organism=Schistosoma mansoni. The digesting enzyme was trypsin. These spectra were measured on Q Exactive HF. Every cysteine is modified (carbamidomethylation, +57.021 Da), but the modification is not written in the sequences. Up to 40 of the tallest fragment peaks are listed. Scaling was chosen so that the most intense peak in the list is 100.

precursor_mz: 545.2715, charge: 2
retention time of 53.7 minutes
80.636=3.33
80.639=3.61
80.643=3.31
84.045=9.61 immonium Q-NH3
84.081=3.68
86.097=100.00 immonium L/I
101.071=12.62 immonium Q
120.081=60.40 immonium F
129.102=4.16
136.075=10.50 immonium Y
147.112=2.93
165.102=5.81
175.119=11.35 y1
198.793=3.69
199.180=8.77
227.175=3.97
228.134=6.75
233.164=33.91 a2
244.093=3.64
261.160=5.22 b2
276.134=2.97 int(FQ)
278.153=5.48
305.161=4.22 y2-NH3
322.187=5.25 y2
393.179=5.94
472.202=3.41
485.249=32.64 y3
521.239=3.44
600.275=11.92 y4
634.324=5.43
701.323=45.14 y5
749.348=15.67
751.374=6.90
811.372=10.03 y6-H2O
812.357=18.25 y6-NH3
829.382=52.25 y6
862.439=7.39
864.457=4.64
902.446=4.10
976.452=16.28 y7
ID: LFQTDYFR (prob. 99%)
Modifications: none; Chemical formula: C52H72N12O14; Theoretical neutral mass: 1088.5291 Da; Mass error: -0.6 ppm; Intensity explained: 79%; Bonds covered: 7 of 7; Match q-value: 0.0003; Observed mass: 1088.528 Da; Stretches of unproven order: none